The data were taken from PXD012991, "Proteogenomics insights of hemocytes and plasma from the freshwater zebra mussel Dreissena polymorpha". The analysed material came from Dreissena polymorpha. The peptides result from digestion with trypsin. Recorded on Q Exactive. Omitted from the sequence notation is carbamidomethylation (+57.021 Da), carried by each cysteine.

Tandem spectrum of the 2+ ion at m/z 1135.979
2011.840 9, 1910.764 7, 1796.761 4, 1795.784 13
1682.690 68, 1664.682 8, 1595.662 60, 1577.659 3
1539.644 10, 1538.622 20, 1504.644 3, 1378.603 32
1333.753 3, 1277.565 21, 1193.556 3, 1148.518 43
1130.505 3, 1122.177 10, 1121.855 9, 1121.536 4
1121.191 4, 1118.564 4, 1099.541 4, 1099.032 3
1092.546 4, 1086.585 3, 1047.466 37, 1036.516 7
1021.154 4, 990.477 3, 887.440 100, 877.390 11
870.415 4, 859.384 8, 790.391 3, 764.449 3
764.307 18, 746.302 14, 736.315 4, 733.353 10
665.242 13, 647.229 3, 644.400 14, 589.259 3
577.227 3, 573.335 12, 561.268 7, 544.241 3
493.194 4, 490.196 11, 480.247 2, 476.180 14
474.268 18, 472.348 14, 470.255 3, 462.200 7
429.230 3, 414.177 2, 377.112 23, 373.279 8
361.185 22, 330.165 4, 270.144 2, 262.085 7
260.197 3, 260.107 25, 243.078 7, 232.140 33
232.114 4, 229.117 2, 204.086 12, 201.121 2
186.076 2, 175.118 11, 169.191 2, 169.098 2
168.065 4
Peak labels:
y1	175.118
internal DL	229.117
a2	232.114
y2	232.140
b2	260.107
internal CT	262.085
internal TDL	330.165
y3	361.185
internal CTD	377.112
internal PGCV	414.177
y4	474.268
b4	476.180
internal CTDL	490.196
a5	561.268
y5	573.335
b5	589.259
y6	733.353
y7	790.391
y8-NH3	870.415
y8	887.440
y9	1047.466
y10-H2O	1130.505
y10	1148.518
y11	1277.565
y12	1378.603
y14-H2O	1577.659
y14	1595.662
y15-H2O	1664.682
y15	1682.690
y16	1795.784
b17	1910.764
y18	2011.840
First choice: VCTDLSGCTETCPGCVIEGR
Conf.: confident
Mods: only the fixed ones; Chemical formula: C88H147N27O35S4; Explained intensity: 69%; Backbone bonds with an ion: 16 of 19; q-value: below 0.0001; Protein match: Uncharacterized protein (DPMN_031324, A0A9D4RH80); Observed mass: 2269.943 Da; Stretches of unproven order: V1-C2, T3-D4, G7-C8